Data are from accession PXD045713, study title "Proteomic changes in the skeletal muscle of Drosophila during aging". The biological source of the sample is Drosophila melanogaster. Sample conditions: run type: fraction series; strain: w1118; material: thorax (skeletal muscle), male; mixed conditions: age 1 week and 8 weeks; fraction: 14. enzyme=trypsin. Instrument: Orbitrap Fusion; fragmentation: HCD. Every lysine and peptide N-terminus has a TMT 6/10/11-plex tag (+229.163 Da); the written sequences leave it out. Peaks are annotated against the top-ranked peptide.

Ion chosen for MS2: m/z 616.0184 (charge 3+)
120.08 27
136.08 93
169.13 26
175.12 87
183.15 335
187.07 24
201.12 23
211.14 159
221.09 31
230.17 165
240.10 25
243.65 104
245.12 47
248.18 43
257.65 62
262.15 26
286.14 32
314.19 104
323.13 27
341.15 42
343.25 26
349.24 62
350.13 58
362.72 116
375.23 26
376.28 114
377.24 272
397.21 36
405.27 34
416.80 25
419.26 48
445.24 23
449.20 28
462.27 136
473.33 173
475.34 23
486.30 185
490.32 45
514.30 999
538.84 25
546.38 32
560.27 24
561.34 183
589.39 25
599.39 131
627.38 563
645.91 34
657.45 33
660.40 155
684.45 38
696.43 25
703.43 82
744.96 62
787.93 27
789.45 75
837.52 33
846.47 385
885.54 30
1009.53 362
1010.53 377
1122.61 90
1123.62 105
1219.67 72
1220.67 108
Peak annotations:
mz,ion
175.12,y1
262.15,y2
375.23,y3
462.27,y4
561.34,y5
660.40,y6
789.45,y7
846.47,y8
1009.53,y9
1122.61,y10
1219.67,y11
377.24,b1
514.30,b2
257.65,b2++
627.38,b3
314.19,b3++
362.72,b4++
837.52,b5
419.26,b5++
245.12,y2-NH3
445.24,y4-NH3
349.24,a1
486.30,a2
599.39,a3
183.15,int IP-CO
187.07,int GE
201.12,int SL
211.14,int IP
221.09,int YG
286.14,int GEV
350.13,int YGE
449.20,int YGEV
560.27,int PLYGE
120.08,F immonium
136.08,Y immonium
230.17,intact tag
1010.53,y9 isotope
1123.62,y10 isotope
1220.67,y11 isotope
Candidate peptides:
* FHIPLYGEVVSLSR: very high
PTMs: only the fixed ones | Formula: C84[13C]4H137N20[15N]O22 | Calculated mass: 1845.0352 Da | Error: -1.0 ppm | Explained intensity: 83% | Neutral mass: 1845.033 Da